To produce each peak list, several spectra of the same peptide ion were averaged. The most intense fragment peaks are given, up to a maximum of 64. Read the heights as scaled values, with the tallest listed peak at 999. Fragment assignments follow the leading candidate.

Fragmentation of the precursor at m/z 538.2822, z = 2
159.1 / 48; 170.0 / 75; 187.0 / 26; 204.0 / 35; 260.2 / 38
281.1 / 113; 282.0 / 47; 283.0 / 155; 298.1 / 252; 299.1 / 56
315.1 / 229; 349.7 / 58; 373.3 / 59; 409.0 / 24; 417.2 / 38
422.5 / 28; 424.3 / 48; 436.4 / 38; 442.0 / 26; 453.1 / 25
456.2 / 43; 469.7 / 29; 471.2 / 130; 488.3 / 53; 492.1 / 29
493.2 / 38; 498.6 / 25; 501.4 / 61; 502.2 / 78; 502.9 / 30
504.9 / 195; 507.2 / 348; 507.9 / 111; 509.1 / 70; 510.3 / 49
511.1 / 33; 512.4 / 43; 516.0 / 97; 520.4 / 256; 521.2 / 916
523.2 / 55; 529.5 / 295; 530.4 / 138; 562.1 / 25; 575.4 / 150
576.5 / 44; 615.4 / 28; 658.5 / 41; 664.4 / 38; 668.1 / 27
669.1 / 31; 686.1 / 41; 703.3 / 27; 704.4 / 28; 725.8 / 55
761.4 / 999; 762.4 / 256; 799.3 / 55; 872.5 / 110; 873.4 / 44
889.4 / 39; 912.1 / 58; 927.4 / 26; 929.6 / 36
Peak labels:
y2 260.2
y3 373.3
y4 488.3
y5 575.4
y6 761.4
y7 889.4
b2 315.1
b5 703.3
b7 929.6
y4-17 471.2
y7-17 872.5
b2-17 298.1
b6-17 799.3
prec-18(2+) 529.5
y5 iso1 576.5
y6 iso1 762.4
y7-17 iso1 873.4
Matches:
1. WQWSDLLK, confident, 99%
Modified residues: none | Chemical formula: C52H74N12O13 | Calculated monoisotopic mass: 1074.5498 Da | From protein: Vitamin H transporter 1 (vht1, O13880) | Protein's organism: Schizosaccharomyces pombe | Stretches of unproven order: none

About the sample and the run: organism=Schizosaccharomyces pombe. Fragmentation method: CID. Fragments were measured at unit resolution, so match them within 0.5 m/z.